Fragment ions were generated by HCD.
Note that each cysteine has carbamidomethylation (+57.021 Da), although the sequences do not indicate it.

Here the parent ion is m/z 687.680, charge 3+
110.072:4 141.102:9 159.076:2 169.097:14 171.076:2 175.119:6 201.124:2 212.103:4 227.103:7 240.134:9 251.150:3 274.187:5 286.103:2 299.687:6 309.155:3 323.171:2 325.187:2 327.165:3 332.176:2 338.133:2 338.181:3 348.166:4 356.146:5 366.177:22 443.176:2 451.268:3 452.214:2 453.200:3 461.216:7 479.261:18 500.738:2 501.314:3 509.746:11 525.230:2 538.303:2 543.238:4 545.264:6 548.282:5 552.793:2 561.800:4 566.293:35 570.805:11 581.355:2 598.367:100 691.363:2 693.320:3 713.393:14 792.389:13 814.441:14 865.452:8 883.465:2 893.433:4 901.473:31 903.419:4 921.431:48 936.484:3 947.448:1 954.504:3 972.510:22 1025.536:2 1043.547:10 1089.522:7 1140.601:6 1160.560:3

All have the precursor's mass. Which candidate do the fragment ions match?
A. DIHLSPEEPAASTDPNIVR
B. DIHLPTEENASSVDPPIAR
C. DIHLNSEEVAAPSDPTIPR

A, which is DIHLSPEEPAASTDPNIVR. b and y ions that find a matching peak: 24 for A, 4 for B and 5 for C.

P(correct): 0.99
Matched peaks: Imm-H at 110.072, internal PA-CO at 141.102, internal AS at 159.076, internal PA at 169.097, y1 at 175.119, a2 at 201.124, internal PN at 212.103, internal PE at 227.103, b4^2 at 240.134, internal IH at 251.150, y2 at 274.187, y5^2 at 299.687, b6-H2O^2 at 323.171, internal PNI at 325.187, internal PAAS at 327.165, b6^2 at 332.176, internal PEE-H2O at 338.133, a3 at 338.181, b3-H2O at 348.166, internal PEE at 356.146, b3 at 366.177, internal SPEE at 443.176, a4 at 451.268, b8-H2O^2 at 452.214, internal PEEP at 453.200, b8^2 at 461.216, b4 at 479.261, b9-H2O^2 at 500.738, y4 at 501.314, b9^2 at 509.746, internal PAASTD at 543.238, b10^2 at 545.264, b5-H2O at 548.282, y11-H2O^2 at 561.800, b5 at 566.293, y11^2 at 570.805, y5 at 598.367, y6 at 713.393, b7 at 792.389, y7 at 814.441, y8-H2O at 883.465, a8 at 893.433, y8 at 901.473, b8-H2O at 903.419, b8 at 921.431, y9-H2O at 954.504, y9 at 972.510, y10-H2O at 1025.536, y10 at 1043.547, b10 at 1089.522, y11 at 1140.601, b11 at 1160.560